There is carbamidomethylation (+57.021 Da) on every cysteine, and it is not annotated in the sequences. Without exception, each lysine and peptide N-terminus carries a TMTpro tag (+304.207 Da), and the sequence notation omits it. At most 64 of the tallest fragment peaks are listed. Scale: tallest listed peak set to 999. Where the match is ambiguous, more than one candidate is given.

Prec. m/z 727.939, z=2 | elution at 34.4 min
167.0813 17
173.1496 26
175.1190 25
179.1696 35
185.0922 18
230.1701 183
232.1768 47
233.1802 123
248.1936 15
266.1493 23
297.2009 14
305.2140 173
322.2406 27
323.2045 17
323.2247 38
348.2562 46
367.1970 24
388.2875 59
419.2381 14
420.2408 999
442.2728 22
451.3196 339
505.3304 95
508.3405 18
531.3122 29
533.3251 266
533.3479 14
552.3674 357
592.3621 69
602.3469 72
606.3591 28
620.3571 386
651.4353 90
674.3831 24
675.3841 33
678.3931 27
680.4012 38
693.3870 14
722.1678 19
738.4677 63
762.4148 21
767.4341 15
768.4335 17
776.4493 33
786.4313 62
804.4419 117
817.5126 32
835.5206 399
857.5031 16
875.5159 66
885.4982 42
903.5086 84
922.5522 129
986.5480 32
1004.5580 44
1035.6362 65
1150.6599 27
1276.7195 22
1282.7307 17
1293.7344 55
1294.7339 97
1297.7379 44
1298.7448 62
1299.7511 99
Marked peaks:
  451.32 y1+
  552.37 y2+
  651.44 y3+
  738.47 y4+
  835.52 y5+
  922.55 y6+
  1035.64 y7+
  420.24 b1+
  533.33 b2+
  620.36 b3+
  804.44 b5+
  903.51 b6+
  1004.56 b7+
  817.51 y5-H2O+
  602.35 b3-H2O+
  786.43 b5-H2O+
  885.50 b6-H2O+
  986.55 b7-H2O+
  505.33 a2+
  592.36 a3+
  776.45 a5+
  875.52 a6+
  167.08 internal-SP-H2O
  185.09 internal-SP
  305.21 cleaved tag
Top hit: DISPSVTK
P(correct): 99%
Modified residues: only the fixed ones
Calculated monoisotopic mass: 1453.8637 Da
Explained intensity: 73%
Bonds covered: 7 of 7
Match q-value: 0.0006
Measured neutral mass: 1453.863 Da
Residues whose order the peaks leave open: none

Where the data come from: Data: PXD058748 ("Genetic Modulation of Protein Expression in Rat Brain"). The biological source of the sample is Rattus norvegicus. Sample conditions: material: whole brain. The digestion used trypsin. MS2 spectra: HCD, acquired on Orbitrap Fusion.